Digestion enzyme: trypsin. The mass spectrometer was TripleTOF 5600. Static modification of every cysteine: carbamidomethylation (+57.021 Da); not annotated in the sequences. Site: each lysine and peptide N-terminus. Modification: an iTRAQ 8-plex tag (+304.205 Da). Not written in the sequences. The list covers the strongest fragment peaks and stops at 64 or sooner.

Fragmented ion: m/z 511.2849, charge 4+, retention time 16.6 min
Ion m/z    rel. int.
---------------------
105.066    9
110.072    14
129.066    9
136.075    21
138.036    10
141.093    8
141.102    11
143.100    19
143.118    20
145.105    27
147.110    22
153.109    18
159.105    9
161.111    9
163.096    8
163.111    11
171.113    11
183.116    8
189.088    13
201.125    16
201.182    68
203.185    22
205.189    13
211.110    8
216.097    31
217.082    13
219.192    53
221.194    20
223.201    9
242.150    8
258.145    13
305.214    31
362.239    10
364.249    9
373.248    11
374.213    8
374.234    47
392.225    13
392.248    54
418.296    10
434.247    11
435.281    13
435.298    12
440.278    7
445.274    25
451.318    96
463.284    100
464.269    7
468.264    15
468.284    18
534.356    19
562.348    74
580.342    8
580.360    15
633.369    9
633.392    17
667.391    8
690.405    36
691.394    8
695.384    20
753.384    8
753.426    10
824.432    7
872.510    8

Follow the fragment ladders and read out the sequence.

The neutral mass is 2041.110 Da for the 4+ precursor at m/z 511.2849.

y ladder, starting at 19.018 for water plus a proton, read from the C-terminus:
y1 451.318: +432.300 = K(+304.21)
y2 580.360: +129.042 = E
y3 695.384: +115.024 = maybe D
y4 824.432: +129.048 = E
Remainder from the last y ion to MH+: 1217.69 = a gap that this step does not resolve

b series, reading in from the N-terminus, initial value a proton (1.007):
b1 392.248: +391.241 = S with the terminal +304.21
b2 463.284: +71.036 = A
b3 562.348: +99.064 = V
b4 633.392: +71.044 = A
b5 690.405: +57.013 = G

Between the cleavages of b 690.405 and y 824.432, by the precursor mass: 528.29 = a gap that this step does not resolve

Combined: SAVAG(528.29 Da)E(115.024 Da)EK. These steps give only the mass of each gap.

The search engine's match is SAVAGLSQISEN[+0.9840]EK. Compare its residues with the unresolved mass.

528.29: LSQIS, 528.291 by calculation
115.024: N[+0.9840], 115.027 by calculation
The peptide's calculated mass is 2041.115 Da.

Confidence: 98%
Interpreted peaks:
451.318,y1+
580.360,y2+
695.384,y3+
824.432,y4+
392.248,b1+
463.284,b2+
562.348,b3+
633.392,b4+
690.405,b5+
445.274,b2-H2O+
872.510,b7-H2O+
364.249,a1+
435.281,a2+
534.356,a3+
242.150,int. AVA
258.145,int. GLS
305.214,cleaved tag